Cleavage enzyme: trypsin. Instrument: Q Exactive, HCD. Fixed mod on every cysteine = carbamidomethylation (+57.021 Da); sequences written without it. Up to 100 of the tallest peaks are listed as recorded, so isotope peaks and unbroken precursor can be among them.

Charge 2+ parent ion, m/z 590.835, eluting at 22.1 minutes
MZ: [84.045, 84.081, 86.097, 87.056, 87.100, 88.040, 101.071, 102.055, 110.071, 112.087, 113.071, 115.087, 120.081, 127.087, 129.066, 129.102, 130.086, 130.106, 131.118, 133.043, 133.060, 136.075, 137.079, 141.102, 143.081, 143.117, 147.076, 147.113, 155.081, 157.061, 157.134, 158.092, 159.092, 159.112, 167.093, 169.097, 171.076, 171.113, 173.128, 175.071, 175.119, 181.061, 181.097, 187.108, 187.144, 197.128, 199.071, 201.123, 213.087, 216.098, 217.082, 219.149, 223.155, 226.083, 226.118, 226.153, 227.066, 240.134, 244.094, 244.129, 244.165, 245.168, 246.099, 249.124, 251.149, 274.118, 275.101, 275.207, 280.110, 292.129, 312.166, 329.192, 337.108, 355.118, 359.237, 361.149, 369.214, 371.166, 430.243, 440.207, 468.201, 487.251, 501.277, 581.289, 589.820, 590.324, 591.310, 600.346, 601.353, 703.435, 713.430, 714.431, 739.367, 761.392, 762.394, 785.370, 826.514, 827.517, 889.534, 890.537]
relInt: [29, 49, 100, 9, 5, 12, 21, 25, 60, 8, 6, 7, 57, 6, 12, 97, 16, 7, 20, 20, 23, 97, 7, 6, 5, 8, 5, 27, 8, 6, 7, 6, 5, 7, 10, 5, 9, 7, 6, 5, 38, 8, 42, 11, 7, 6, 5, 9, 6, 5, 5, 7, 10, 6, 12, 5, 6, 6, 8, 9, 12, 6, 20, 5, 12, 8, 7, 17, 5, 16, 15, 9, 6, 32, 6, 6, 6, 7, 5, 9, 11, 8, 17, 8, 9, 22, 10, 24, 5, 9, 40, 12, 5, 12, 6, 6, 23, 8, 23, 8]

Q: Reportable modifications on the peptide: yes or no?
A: The answer is no.

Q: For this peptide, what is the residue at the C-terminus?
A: The residue is lysine (K).

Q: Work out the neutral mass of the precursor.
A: The expression (m/z − 1.00728) × 2 evaluates to 1179.655 Da.

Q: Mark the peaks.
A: y1+ +K at 147.11; y2+ +K at 275.21; y6+ at 703.44; y8+ +SV at 889.53; b2+ +YQ at 292.13; y1-H2O+ at 129.10; y1-NH3+ at 130.09; b2-H2O+ at 274.12; b2-NH3+ at 275.10; b3-H2O+ at 361.15; Q-NH3 immonium at 84.05; K-NH3 immonium at 84.08; L/I immonium at 86.10; D immonium at 88.04; Q immonium at 101.07; Y immonium at 136.08; L/I immonium 13C at 87.10; y1-H2O+ 13C at 130.11; Y immonium 13C at 137.08; y8+ 13C at 890.54

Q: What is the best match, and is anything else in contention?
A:
* YQSVSLLDKK, 99%